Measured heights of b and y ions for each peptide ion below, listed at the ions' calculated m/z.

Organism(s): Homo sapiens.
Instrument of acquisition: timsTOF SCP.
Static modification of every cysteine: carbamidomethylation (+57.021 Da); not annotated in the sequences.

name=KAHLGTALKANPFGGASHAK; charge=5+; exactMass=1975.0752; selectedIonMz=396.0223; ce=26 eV
Peak m/z	Abund	assignment
314.1641	902	y7++
337.1983	750	b3
340.1979	978	b7++
442.2408	750	y4
496.3060	946	b10++
507.3038	533	b5
513.2780	370	y5
570.2994	1000	y6
627.3209	804	y7
679.3886	696	b7
774.3893	500	y8
792.4727	304	b8
871.4421	370	y9
1105.6477	217	b11

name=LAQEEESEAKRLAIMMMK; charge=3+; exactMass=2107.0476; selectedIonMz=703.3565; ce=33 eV
Peak m/z	Abund	assignment
313.1870	159	b3
409.1938	373	y3
442.2296	41	b4
497.2740	500	y8++
540.2343	118	y4
558.2644	386	b10++
571.2722	209	b5
636.3149	1000	b11++
653.3183	159	y5
704.8773	250	y12++
724.3554	168	y6
769.3986	200	y13++
784.9175	214	b14++
787.3469	182	b7
833.9199	282	y14++
850.4378	136	b15++
898.4412	309	y15++
915.9581	227	b16++
962.4705	223	y16++
981.4783	200	b17++
997.9890	286	y17++

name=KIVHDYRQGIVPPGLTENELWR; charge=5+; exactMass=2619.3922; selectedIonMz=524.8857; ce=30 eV
Peak m/z	Abund	assignment
341.2547	333	b3
361.1983	583	y2
474.2823	500	y3
478.3136	250	b4
520.7855	383	b8++
549.2961	1000	b9++
593.3406	358	b5
603.3250	158	y4
605.8382	808	b10++
655.3724	467	b11++
656.3383	450	y11++
717.3679	508	y5
846.4105	900	y6
947.4581	458	y7

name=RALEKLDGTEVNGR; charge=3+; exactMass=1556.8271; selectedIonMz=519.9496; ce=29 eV
Peak m/z	Abund	assignment
232.1404	341	y2
299.6872	636	b5++
341.2296	481	b3
346.1833	374	y3
356.2292	1000	b6++
413.7427	804	b7++
442.2534	411	b8++
445.2518	593	y4
470.2722	313	b4
480.7409	164	y9++
544.7884	229	y10++
557.2986	168	b10++
574.2944	280	y5
598.3671	458	b5
665.8517	248	y12++
675.3420	336	y6
711.4512	178	b6
732.3635	374	y7
847.3904	351	y8
960.4745	173	y9

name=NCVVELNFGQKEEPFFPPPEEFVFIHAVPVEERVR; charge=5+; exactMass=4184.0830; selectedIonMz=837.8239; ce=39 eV
Peak m/z	Abund	assignment
274.1874	240	y2
275.0808	1000	b2
374.1493	406	b3
430.2885	114	y3
442.7511	225	y7++
473.2177	340	b4
559.3311	136	y4
596.3333	421	y10++
602.2603	203	b5
645.3190	251	b11++
652.8753	292	y11++
709.8403	33	b12++
715.3444	218	b6
726.4095	406	y12++
774.3616	273	b13++
775.9437	229	y13++
787.4421	173	y6
822.8879	118	b14++
829.3873	159	b7
849.4779	122	y14++
884.4948	229	y7
896.4222	33	b15++
913.9992	424	y15++
976.4557	148	b8
978.5205	244	y16++
1027.0469	295	y17++
1054.6003	129	y9
1075.5732	96	y18++
1124.0997	159	y19++

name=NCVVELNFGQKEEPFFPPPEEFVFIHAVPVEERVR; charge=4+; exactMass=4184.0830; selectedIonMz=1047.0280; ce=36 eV
Peak m/z	Abund	assignment
275.0808	516	b2
374.1493	554	b3
473.2177	300	b4
527.8038	1000	y9++
559.3311	892	y4
602.2603	246	b5
645.3190	600	b11++
652.8753	769	y11++
709.8403	662	b12++
715.3444	377	b6
774.3616	708	b13++
822.8879	377	b14++
829.3873	292	b7
849.4779	500	y14++
896.4222	461	b15++
969.9564	800	b16++
976.4557	154	b8
1033.4772	138	b9
1075.5732	392	y18++
1124.0997	500	y19++
1191.6593	323	y10

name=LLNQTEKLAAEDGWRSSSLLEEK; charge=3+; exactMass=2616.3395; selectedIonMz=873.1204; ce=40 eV
Peak m/z	Abund	assignment
341.2183	887	b3
405.1980	587	y3
446.7347	804	y8++
469.2769	855	b4
631.3661	93	y5
646.3357	587	y11++
699.3672	412	b6
703.8492	948	y12++
718.3981	1000	y6
785.3990	598	b14++
803.8890	598	y14++
805.4302	206	y7
827.4622	526	b7
839.4076	855	y15++
892.4622	320	y8
895.9496	752	y16++
940.5462	660	b8
1011.5833	351	b9
1024.5184	784	y18++
1082.6205	381	b10
1406.6910	454	y12

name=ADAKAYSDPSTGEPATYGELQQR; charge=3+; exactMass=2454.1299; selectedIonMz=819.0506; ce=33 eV
Peak m/z	Abund	assignment
431.2361	604	y3
457.2405	349	b5
460.2114	640	b9++
544.3202	686	y4
581.7962	942	y10++
620.3038	628	b6
646.3175	546	y11++
647.2833	558	b13++
673.3628	395	y5
730.3842	674	y6
731.3282	860	b15++
781.8521	395	b16++
817.3945	314	y15++
822.3629	1000	b8
893.4476	582	y7
994.4952	849	y8
1065.5323	326	y9
1162.5851	105	y10

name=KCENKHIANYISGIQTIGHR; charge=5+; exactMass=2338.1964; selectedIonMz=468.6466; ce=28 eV
Peak m/z	Abund	assignment
289.1329	531	b2
312.1779	549	y2
356.1985	434	y6++
369.1993	451	y3
399.1898	743	b6++
441.2512	672	y8++
455.7318	858	b7++
482.2834	611	y4
484.7672	1000	y9++
491.2504	726	b8++
548.2719	708	b9++
583.3311	672	y5
629.8035	805	b10++
660.3134	770	b5
711.3896	593	y6
824.4737	319	y7
968.5272	80	y9
1095.5364	203	b9

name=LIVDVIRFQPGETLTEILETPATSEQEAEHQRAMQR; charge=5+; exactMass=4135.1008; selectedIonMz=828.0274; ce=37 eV
Peak m/z	Abund	assignment
227.1754	1000	b2
303.1775	523	y2
441.2708	495	b4
505.2551	165	y4
540.3392	339	b5
563.7803	385	y9++
619.8664	532	b11++
628.3016	569	y10++
661.3563	376	y5
692.3309	239	y11++
734.9116	395	b13++
756.8522	83	y12++
789.4148	542	y6
800.3682	578	y13++
809.5244	697	b7
841.9774	780	b15++
850.8921	679	y14++
886.4106	587	y15++
906.4987	330	b16++
934.9370	624	y16++
956.5928	110	b8
963.0408	459	b17++
985.4609	697	y17++
1049.9822	707	y18++
1084.6514	422	b9
1163.0663	183	y20++
1255.5961	385	y10

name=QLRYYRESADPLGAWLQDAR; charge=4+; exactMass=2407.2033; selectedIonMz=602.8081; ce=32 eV
Peak m/z	Abund	assignment
246.1561	574	y2
361.1830	604	y3
489.2416	1000	y4
548.7803	544	b8++
602.3256	624	y5
641.8124	475	b10++
690.3387	436	b11++
775.3915	485	b13++
788.4050	485	y6
810.9101	624	b14++
903.9497	555	b15++